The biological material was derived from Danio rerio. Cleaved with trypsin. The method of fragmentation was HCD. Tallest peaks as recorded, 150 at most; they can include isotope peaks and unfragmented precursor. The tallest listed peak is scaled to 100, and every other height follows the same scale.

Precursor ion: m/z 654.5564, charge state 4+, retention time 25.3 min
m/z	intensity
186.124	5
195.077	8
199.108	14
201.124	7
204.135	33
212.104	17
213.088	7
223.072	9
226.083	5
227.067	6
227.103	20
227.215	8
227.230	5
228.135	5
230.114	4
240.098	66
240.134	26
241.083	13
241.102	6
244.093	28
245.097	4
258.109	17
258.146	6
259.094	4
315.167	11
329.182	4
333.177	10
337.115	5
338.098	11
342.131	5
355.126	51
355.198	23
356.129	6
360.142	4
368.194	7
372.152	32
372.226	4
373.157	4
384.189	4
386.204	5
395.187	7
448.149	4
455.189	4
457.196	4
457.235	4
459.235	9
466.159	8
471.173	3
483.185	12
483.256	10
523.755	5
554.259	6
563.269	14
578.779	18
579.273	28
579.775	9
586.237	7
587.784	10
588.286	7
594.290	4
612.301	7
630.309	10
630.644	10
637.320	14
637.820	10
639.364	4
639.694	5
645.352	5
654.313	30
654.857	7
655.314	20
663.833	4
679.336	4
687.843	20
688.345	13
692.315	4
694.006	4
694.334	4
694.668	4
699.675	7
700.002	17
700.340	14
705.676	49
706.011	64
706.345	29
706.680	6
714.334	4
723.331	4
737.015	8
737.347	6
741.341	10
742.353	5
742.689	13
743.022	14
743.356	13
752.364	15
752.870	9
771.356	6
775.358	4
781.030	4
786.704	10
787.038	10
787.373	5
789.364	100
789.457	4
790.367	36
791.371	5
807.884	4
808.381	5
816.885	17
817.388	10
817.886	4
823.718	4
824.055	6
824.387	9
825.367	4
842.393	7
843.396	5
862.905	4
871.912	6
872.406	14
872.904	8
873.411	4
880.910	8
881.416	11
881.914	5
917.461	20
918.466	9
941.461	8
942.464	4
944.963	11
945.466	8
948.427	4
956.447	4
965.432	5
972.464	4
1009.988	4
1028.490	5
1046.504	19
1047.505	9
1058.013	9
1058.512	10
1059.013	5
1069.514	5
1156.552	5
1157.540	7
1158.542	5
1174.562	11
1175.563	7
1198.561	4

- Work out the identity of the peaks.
  204.14 y2, 333.18 y3, 563.27 y5, 692.32 y6, 789.36 y7, 395.19 y7²⁺, 917.46 y8, 459.24 y8²⁺, 1046.50 y9, 523.76 y9²⁺, 1174.56 y10, 587.78 y10²⁺, 637.32 y11²⁺, 687.84 y12²⁺, 752.36 y13²⁺, 816.89 y14²⁺, 880.91 y15²⁺, 944.96 y16²⁺, 630.31 y16³⁺, 1058.01 y18²⁺, 705.68 y18³⁺, 786.70 y20³⁺, 258.11 b2, 186.12 y2-H2O, 315.17 y3-H2O, 771.36 y7-H2O, 1028.49 y9-H2O, 1156.55 y10-H2O, 1157.54 y10-NH3, 578.78 y10-H2O²⁺, 579.27 y10-NH3²⁺, 679.34 y12-NH3²⁺, 807.88 y14-H2O²⁺, 871.91 y15-H2O²⁺, 872.41 y15-NH3²⁺, 240.10 b2-H2O, 241.08 b2-NH3, 355.13 b3-H2O, 483.19 b4-H2O, 965.43 b8-H2O, 230.11 a2, 199.11 int(PE-CO), 201.12 int(TV), 227.10 int(PE), 228.14 int(VQ), 240.13 int(EK-H2O), 244.09 int(QD), 258.15 int(EK), 259.09 int(EE), 329.18 int(TVQ), 342.13 int(EET-H2O), 355.20 int(PEK), 360.14 int(EET), 368.19 int(EKQ-H2O), 372.15 int(QDQ), 386.20 int(EKQ), 457.20 int(PETE), 483.26 int(QPEK), 586.24 int(PETEE), 612.30 int(PEKQE), 741.34 int(PEKQEE), 241.10 b2-H2O+i, 245.10 int(QD)+i, 356.13 b3-H2O+i, 373.16 int(QDQ)+i, 579.78 y10-NH3²⁺+i, 588.29 y10²⁺+i, 630.64 y16³⁺+i, 637.82 y11²⁺+i, 688.35 y12²⁺+i, 706.01 y18³⁺+i, 706.35 y18³⁺+2i, 706.68 y18³⁺+3i, 752.87 y13²⁺+i, 787.04 y20³⁺+i, 787.37 y20³⁺+2i, 790.37 y7+i, 791.37 y7+2i, 808.38 y14-H2O²⁺+i, 817.39 y14²⁺+i, 817.89 y14²⁺+2i, 872.90 y15-NH3²⁺+i, 873.41 y15-NH3²⁺+2i, 881.42 y15²⁺+i, 881.91 y15²⁺+2i, 918.47 y8+i, 945.47 y16²⁺+i, 1047.51 y9+i, 1058.51 y18²⁺+i, 1059.01 y18²⁺+2i, 1158.54 y10-NH3+i, 1175.56 y10+i

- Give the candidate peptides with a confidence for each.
  EQDQPEKQEETVQEKPETEEGK [high, 99%]

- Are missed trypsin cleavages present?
  1, located after K7.

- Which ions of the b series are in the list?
  b2.

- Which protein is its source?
  Hypoxia up-regulated protein 1 (hyou1, Q7ZUW2), residues 602 to 623.

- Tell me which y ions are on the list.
  y2, y3, y5, y6, y7, y8, y9, y10, y11, y12, y13, y14, y15, y16, y18 and y20.